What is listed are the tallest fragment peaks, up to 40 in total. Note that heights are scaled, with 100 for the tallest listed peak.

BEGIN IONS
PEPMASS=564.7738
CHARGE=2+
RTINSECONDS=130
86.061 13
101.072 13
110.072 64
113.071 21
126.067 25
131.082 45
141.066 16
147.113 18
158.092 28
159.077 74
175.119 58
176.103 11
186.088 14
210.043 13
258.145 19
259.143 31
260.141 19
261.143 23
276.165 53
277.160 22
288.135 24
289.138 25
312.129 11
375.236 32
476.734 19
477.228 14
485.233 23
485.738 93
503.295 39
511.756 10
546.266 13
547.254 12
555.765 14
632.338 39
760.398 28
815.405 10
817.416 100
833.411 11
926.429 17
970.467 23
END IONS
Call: GTH(+15.99)GQEQVTR [probable]
Elemental formula: C44H73N17O18; Calculated mass: 1127.5319 Da; Precursor error: +1.0 ppm; Matched intensity: 73%; Bond coverage: 8 of 9; From protein: Large ribosomal subunit protein eL24 (rpl-24, O01868); Precursor neutral mass: 1127.533 Da
Assigned peaks:
  101.07 Imm-Q
  110.07 Imm-H
  131.08 a2
  141.07 b2-H2O
  158.09 y1-NH3
  159.08 b2
  175.12 y1
  186.09 int GQ
  259.14 y2-NH3
  276.17 y2
  312.13 b3
  375.24 y3
  476.73 y8-H2O^2
  477.23 y8-NH3^2
  485.23 int QEQV
  485.74 y8^2
  503.30 y4
  555.77 precursor-H2O^2
  632.34 y5
  760.40 y6
  817.42 y7
  970.47 y8

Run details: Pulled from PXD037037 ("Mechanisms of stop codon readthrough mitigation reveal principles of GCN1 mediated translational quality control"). The study covers Caenorhabditis elegans and Homo sapiens. The sample was digested using trypsin. Mass spectrometer: Q Exactive HF. Fragmentation method: HCD.